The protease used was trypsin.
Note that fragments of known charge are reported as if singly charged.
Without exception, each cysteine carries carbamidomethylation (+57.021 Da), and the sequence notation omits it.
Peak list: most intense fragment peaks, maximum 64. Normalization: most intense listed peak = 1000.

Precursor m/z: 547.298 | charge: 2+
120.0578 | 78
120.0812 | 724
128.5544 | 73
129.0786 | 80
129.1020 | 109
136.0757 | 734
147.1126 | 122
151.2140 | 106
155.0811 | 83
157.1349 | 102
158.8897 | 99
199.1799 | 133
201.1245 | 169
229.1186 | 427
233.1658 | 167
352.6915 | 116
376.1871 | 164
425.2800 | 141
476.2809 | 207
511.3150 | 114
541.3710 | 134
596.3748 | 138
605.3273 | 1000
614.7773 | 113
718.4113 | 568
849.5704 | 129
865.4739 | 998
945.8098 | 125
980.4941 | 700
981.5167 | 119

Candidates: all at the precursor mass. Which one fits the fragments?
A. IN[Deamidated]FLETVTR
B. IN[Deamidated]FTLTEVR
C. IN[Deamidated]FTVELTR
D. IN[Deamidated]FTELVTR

IN[Deamidated]FLETVTR, listed as A. For the b and y ions, the match counts are 7 for A, 5 for B, 5 for C and 5 for D.

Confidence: 99%
Fragment ions:
- y5, 605.3273
- y7, 865.4739
- immonium F, 120.0812
- y8, 980.4941
- y6, 718.4113
- b2, 229.1186
- y4, 476.2809
- a2, 201.1245
- b3, 376.1871